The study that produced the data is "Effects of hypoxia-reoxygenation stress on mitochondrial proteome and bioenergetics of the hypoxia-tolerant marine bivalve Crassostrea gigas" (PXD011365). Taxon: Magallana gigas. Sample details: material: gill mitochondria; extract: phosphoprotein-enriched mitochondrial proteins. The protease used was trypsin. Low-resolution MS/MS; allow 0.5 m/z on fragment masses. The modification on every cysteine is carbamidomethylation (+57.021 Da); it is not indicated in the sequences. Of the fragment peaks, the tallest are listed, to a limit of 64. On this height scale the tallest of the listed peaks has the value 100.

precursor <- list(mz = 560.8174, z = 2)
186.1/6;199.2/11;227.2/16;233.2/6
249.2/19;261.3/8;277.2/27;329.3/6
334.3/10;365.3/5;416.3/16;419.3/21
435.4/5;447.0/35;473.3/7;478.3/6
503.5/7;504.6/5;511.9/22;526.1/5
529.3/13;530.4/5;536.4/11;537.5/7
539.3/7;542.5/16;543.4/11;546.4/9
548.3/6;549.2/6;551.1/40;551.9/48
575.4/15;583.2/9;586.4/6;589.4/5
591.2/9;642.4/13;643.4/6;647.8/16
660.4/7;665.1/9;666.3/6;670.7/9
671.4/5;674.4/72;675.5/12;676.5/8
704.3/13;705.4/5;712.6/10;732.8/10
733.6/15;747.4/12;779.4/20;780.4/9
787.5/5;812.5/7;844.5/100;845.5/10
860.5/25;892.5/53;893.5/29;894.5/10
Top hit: FEGIVESLVK [high]
Monoisotopic mass: 1119.6176 Da; Explained intensity: 39%; Cleavages seen: 4 of 9; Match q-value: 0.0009; Stretches of unproven order: F1-E2, E6-K10
Identified fragments:
- 844.5: y8
- 674.4: y6
- 551.9: precursor-18^2+
- 447.0: b4
- 277.2: b2
- 419.3: a4
- 249.2: a2
- 575.4: y5
- 845.5: y8 iso1
- 334.3: b3
- 546.4: b5
- 787.5: y7